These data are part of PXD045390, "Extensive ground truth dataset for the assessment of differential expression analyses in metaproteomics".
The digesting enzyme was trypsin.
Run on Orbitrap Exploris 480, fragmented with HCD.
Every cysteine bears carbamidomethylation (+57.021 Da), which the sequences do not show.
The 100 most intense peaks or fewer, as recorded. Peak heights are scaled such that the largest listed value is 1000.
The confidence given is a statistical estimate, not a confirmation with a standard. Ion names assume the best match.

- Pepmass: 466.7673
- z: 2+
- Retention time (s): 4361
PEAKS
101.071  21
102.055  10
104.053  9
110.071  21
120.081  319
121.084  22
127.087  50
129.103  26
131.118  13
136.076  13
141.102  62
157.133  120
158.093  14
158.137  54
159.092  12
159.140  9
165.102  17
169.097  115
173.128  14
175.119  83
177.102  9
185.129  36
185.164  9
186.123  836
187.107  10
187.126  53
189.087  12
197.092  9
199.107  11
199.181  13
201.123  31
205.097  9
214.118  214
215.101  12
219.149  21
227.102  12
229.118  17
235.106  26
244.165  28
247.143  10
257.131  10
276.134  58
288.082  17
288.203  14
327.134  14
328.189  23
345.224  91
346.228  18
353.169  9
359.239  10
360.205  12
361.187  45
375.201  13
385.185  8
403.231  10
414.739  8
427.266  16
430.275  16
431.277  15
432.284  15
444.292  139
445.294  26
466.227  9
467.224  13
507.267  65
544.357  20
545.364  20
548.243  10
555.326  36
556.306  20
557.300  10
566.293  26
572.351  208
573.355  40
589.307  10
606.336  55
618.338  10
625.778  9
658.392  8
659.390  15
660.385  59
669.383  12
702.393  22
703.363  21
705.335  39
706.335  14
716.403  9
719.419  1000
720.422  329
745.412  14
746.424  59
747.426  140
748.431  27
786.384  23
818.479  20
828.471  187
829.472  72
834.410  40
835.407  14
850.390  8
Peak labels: 175.119 is y1 | 288.203 is y2 | 345.224 is y3 | 444.292 is y4 | 572.351 is y5 | 719.419 is y6 | 214.118 is b2 | 361.187 is b3 | 158.093 is y1-NH3 | 427.266 is y4-NH3 | 555.326 is y5-NH3 | 702.393 is y6-NH3 | 197.092 is b2-NH3 | 186.123 is a2 | 219.149 is int(VF-CO) | 247.143 is int(VF) | 276.134 is int(FQ) | 375.201 is int(VFQ) | 101.071 is imm Q | 120.081 is imm F | 121.084 is imm F isotope | 187.126 is a2 isotope | 346.228 is y3 isotope | 445.294 is y4 isotope | 573.355 is y5 isotope | 720.422 is y6 isotope
Likeliest peptide: NVFQVGIR, 0.99
Modified residues: none | Backbone bonds with an ion: 6 of 7 | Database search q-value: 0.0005 | Precursor neutral mass: 931.520 Da